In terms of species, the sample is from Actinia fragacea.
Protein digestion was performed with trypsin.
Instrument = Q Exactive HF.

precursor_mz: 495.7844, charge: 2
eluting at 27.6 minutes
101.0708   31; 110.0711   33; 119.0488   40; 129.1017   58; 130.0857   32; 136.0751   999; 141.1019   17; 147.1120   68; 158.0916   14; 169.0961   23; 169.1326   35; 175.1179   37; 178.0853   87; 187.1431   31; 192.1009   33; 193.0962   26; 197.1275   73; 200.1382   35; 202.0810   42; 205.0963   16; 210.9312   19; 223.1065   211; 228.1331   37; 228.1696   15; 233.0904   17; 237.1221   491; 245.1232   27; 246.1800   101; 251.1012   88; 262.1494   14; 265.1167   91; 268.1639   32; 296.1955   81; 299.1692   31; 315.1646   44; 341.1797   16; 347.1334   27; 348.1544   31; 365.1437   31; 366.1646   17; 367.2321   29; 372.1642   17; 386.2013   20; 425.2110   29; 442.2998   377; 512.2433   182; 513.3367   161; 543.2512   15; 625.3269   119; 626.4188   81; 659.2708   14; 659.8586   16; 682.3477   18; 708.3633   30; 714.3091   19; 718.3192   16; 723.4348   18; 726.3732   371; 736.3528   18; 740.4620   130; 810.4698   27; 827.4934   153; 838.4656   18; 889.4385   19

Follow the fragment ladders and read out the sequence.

The precursor appears at m/z 495.7844 with charge 2+; its neutral mass is 989.554 Da.

y series (read from the C-terminus; start 19.018, water plus a proton):
y1 147.1120: +128.0942 = K
y2 246.1800: +99.0680 = V
y4 442.2998: +196.1198 = a gap that could be P + V
y5 513.3367: +71.0369 = A
y6 626.4188: +113.0821 = L/I
y7 740.4620: +114.0432 = N
y8 827.4934: +87.0314 = S
Between the last y ion and the whole peptide (MH+): 163.07 = Y

Reading the b ions from the N-terminus, with a proton (1.007) as the start:
b2 251.1012: +250.0939 = a gap that could be S + Y
b3 365.1437: +114.0425 = N

These singly charged ions give only part of the sequence: YSNLA<gap 196.1198>VK. Mass does not tell L from I, so L stands for either.

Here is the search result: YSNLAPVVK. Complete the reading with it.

196.1198: PV, 196.121 by calculation
The peptide's calculated mass is 989.555 Da.

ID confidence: 0.99
Peak assignments:
ion	m/z
y1-H2O	129.1017
y1-NH3	130.0857
imm Y	136.0751
internal AP-CO	141.1019
y1	147.1120
internal AP	169.0961
internal PV-CO	169.1326
internal PV	197.1275
internal NL-CO	200.1382
internal SN	202.0810
a2	223.1065
internal NL	228.1331
y2-H2O	228.1696
b2-H2O	233.0904
y2	246.1800
b2	251.1012
internal APV	268.1639
internal PVV	296.1955
internal NLA	299.1692
internal SNL	315.1646
b3-H2O	347.1334
b3	365.1437
internal APVV	367.2321
internal SNLA	386.2013
y4	442.2998
y5	513.3367
y6	626.4188
y7-NH3	723.4348
y7	740.4620
y8-NH3	810.4698
y8	827.4934